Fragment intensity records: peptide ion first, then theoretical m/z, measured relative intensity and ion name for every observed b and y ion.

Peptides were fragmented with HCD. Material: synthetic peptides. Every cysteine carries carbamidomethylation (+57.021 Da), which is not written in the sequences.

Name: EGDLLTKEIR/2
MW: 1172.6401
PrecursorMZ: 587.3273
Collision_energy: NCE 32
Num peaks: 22
175.119 17 y1+
187.071 2 b2+
288.203 37 y2+
302.098 37 b3+
323.698 4 y5++
380.240 9 y6++
415.182 11 b4+
417.246 16 y3+
436.782 18 y7++
443.729 11 b8++
494.295 9 y8++
500.271 5 b9++
522.806 15 y9++
528.266 3 b5+
545.341 29 y4+
646.388 100 y5+
757.409 1 b7+
759.472 58 y6+
872.556 11 y7+
886.452 10 b8+
987.583 5 y8+
1044.605 3 y9+

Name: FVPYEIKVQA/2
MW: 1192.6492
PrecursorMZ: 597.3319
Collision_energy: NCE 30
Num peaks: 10
218.114 3 y2+
247.144 9 b2+
317.182 2 y3+
445.277 7 y4+
474.263 100 y8++
523.798 1 y9++
558.361 8 y5+
687.404 18 y6+
850.467 12 y7+
947.520 14 y8+

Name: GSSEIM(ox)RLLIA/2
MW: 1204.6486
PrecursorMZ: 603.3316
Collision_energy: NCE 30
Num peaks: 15
145.061 5 b2+
203.139 49 y2+
361.135 6 b4+
389.182 11 b7++
445.724 33 b8++
474.219 4 b5+
502.266 19 b9++
585.408 7 y5+
732.444 24 y6+
777.356 13 b7+
845.528 17 y7+
890.440 38 b8+
974.570 5 y8+
1003.524 100 b9+
1061.602 4 y9+

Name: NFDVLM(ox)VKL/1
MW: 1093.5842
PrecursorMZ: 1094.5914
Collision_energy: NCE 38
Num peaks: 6
260.197 21 y2+
262.119 89 b2+
377.146 100 b3+
476.214 34 b4+
506.301 8 y4+
589.298 8 b5+

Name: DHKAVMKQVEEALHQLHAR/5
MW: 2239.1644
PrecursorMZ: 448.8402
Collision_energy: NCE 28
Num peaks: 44
175.119 15 y1+
192.111 6 y3++
246.156 19 y2+
248.653 2 y4++
253.093 32 b2+
254.477 15 y6+++
276.150 4 b5++
292.172 13 y7+++
312.682 9 y5++
315.851 21 y8+++
358.865 4 y9+++
381.212 100 y6++
383.215 30 y3+
389.538 13 b10+++
401.879 4 y10+++
405.718 15 b7++
432.552 9 b11+++
434.902 6 y11+++
437.754 47 y7++
452.225 15 b4+
456.231 4 b12+++
469.747 21 b8++
473.272 55 y8++
496.299 32 y4+
519.282 19 b9++
520.286 28 y13+++
537.794 68 y9++
539.612 4 b14+++
551.294 13 b5+
563.967 19 y14+++
582.298 9 b15+++
583.803 13 b10++
596.989 4 y15+++
602.315 32 y10++
620.668 6 y16+++
624.358 34 y5+
648.324 13 b11++
651.849 11 y11++
682.334 11 b6+
683.843 15 b12++
715.879 9 y12++
740.385 2 b13++
761.417 11 y6+
810.429 2 b7+

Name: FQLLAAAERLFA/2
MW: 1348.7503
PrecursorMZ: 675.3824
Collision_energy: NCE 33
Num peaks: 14
237.123 4 y2+
276.134 100 b2+
389.218 38 b3+
500.782 3 b9++
502.302 4 b4+
506.309 6 y4+
635.351 9 y5+
706.388 24 y6+
777.425 50 y7+
848.462 85 y8+
961.547 56 y9+
1000.557 5 b9+
1074.631 60 y10+
1113.641 4 b10+